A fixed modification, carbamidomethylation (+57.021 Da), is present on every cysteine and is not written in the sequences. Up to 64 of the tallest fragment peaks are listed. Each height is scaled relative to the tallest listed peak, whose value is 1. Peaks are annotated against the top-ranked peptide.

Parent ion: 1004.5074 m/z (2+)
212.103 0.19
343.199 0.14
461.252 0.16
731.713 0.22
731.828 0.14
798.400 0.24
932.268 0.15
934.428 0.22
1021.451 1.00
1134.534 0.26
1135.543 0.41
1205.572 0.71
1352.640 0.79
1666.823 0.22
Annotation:
| m/z | ion |
|---|---|
| 934.428 | y8 |
| 1021.451 | y9 +S |
| 1134.534 | y10 +L |
| 1205.572 | y11 +A |
| 1352.640 | y12 +F |
| 343.199 | b4 |
| 212.103 | b3-H2O |
| 461.252 | internal AK[GG]F |
Plausible peptides: {"ASALAK[GG]FALSSNSQDEVR": "90%"}
Formula: C84H138N26O31
Calculated mass: 2007.0021 Da
Explained intensity: 71%
Source protein: 3-hydroxy-3-methylglutaryl-coenzyme A reductase (Hmgcr, Q01237)
Protein's organism: Mus musculus
Precursor neutral mass: 2007.000 Da
Order taken from the database: A1-L4, A5-K6, S11-R18

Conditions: This sample is of Mus musculus origin. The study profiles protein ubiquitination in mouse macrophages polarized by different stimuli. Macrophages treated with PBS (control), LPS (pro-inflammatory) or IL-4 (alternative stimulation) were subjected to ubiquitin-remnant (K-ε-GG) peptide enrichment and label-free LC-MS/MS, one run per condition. Sample conditions: material: macrophages; treatment: vehicle (PBS); extract: K-ε-GG ubiquitin remnant peptide enrichment. Digestion protease: trypsin. MS/MS on Q Exactive, fragmentation by HCD.